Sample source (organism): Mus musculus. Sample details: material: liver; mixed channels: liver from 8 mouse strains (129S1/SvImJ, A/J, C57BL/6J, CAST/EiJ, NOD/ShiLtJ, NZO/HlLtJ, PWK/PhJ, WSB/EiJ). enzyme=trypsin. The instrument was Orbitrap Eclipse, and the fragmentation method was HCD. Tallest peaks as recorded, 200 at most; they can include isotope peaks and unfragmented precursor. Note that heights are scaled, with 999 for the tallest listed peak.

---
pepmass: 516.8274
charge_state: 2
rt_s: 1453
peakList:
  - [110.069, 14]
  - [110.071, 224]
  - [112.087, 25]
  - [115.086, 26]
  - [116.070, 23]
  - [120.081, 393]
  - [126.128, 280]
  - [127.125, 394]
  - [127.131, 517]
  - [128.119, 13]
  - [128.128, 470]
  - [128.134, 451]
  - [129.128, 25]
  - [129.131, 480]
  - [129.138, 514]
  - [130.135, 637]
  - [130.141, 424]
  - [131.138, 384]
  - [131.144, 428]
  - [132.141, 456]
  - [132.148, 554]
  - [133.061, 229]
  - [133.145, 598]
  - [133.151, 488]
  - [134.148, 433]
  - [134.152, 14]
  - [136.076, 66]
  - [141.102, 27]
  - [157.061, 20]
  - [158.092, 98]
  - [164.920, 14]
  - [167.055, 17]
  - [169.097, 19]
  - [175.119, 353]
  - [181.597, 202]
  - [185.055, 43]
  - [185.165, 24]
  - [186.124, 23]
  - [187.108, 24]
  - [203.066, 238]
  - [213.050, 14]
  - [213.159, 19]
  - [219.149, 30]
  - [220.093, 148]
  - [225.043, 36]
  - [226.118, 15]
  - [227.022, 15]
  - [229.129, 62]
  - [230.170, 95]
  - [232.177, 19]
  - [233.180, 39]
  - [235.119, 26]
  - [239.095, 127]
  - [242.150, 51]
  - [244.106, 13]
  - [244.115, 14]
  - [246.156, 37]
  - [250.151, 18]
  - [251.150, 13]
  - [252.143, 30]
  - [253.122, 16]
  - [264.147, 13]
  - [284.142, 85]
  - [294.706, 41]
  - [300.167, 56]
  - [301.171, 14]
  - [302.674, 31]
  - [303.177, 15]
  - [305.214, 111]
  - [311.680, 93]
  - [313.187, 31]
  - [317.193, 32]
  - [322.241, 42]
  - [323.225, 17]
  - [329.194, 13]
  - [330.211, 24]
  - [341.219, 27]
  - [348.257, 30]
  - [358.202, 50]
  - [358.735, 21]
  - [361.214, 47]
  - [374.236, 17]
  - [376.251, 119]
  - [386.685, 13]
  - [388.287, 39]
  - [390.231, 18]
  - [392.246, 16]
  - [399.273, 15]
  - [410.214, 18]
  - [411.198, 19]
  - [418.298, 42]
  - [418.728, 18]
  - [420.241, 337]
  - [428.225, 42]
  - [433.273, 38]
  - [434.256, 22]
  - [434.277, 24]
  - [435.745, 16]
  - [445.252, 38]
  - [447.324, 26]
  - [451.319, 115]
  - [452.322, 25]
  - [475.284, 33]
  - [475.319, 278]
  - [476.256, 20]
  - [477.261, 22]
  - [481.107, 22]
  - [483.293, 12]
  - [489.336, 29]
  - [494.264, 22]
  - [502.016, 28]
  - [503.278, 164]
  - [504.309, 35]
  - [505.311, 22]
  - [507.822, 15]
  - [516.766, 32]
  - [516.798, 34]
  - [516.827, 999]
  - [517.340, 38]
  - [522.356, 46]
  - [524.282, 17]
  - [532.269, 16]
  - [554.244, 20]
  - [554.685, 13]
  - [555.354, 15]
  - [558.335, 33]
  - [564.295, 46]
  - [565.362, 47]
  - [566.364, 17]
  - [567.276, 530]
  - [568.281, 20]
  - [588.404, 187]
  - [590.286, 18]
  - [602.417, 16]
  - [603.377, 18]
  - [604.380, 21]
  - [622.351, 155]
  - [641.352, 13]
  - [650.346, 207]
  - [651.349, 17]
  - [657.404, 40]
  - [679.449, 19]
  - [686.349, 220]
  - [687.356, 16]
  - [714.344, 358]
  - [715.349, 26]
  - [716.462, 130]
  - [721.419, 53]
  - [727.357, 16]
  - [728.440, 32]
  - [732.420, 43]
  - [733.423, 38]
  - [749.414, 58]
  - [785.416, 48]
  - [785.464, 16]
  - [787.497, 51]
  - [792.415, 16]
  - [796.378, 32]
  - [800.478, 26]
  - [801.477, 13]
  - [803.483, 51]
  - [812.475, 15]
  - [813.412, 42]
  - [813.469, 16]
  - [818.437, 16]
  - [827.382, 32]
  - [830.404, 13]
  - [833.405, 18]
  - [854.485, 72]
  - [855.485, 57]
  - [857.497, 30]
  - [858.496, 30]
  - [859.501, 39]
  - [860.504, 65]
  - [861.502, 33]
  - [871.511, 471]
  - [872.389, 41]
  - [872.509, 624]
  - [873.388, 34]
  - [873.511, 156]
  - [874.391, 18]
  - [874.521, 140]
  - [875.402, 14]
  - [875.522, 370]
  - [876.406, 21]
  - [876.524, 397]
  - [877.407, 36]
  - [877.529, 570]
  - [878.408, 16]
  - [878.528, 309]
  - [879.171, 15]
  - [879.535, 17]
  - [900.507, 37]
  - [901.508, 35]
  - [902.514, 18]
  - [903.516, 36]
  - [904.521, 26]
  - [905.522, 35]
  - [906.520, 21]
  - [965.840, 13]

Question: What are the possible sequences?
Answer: [+304.2071]-AVLQAAR
Posterior probability: 0.98
Competing matches: none in contention

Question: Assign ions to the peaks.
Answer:
* 112.087 = imm. R-NH3
* 126.128 = reporter ion
* 127.125 = reporter ion
* 127.131 = reporter ion
* 128.128 = reporter ion
* 128.134 = reporter ion
* 129.128 = reporter ion
* 129.131 = reporter ion
* 129.138 = reporter ion
* 130.135 = reporter ion
* 130.141 = reporter ion
* 131.138 = reporter ion
* 131.144 = reporter ion
* 132.141 = reporter ion
* 132.148 = reporter ion
* 133.145 = reporter ion
* 133.151 = reporter ion
* 134.148 = reporter ion
* 134.152 = reporter ion
* 158.092 = y1-NH3
* 175.119 = y1
* 229.129 = y2-NH3
* 246.156 = y2
* 300.167 = y3-NH3
* 301.171 = y3-NH3 isotope
* 305.214 = tag ion
* 317.193 = y3
* 348.257 = a1
* 376.251 = b1
* 428.225 = y4-NH3
* 445.252 = y4
* 447.324 = a2
* 475.319 = b2
* 507.822 = prec-H2O(2+)
* 516.827 = prec(2+)
* 558.335 = y5
* 588.404 = b3
* 657.404 = y6
* 716.462 = b4
* 787.497 = b5

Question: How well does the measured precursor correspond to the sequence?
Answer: The calculated value is m/z 516.8279, and the resulting error is -0.9 ppm.